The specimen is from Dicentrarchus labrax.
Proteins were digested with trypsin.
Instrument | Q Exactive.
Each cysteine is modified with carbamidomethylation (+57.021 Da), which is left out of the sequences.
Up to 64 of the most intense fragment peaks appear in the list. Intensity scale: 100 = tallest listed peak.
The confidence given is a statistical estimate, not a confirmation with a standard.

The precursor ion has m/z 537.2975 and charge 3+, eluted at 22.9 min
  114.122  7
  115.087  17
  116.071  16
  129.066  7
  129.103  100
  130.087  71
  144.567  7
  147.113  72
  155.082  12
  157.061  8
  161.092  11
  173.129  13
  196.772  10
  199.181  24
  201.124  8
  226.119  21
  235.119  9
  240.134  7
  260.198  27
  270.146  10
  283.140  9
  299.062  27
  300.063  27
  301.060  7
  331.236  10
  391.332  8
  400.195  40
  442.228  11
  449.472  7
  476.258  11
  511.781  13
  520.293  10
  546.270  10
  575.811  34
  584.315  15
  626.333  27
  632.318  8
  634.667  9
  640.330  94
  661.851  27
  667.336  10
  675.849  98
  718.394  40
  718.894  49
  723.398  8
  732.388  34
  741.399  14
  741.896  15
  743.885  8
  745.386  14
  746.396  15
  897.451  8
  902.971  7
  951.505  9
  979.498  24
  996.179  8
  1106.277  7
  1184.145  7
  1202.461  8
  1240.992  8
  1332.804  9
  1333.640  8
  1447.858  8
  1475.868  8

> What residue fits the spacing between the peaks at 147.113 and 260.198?
The gap is 113.085, which matches leucine or isoleucine (L/I), residue mass 113.084.

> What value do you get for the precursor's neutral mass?
Neutral mass = 3 × (m/z − 1.00728) = 1608.871 Da.

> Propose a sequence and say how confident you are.
- RQDLARPNAQEALK - 0.99

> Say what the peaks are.
y(1)-H2O: 129.103
y(1)-NH3: 130.087
y(1): 147.113
y(2): 260.198
PNA internal: 283.140
y(3): 331.236
b(3): 400.195
QEAL internal: 442.228
b(8)²⁺: 476.258
b(9)²⁺: 511.781
b(10)²⁺: 575.811
b(5): 584.315
b(11)²⁺: 640.330
b(12)-NH3²⁺: 667.336
b(12)²⁺: 675.849
y(13)-H2O²⁺: 718.394
y(13)-H2O²⁺ 13C: 718.894
b(6)-NH3: 723.398
b(13)²⁺: 732.388
b(8): 951.505

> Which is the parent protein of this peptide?
28S ribosomal protein S36, mitochondrial (kgd4, A0A8C4IDB6), residues 32 to 45.

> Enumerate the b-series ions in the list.
b3, b5, b8, b9, b10, b11, b12 and b13.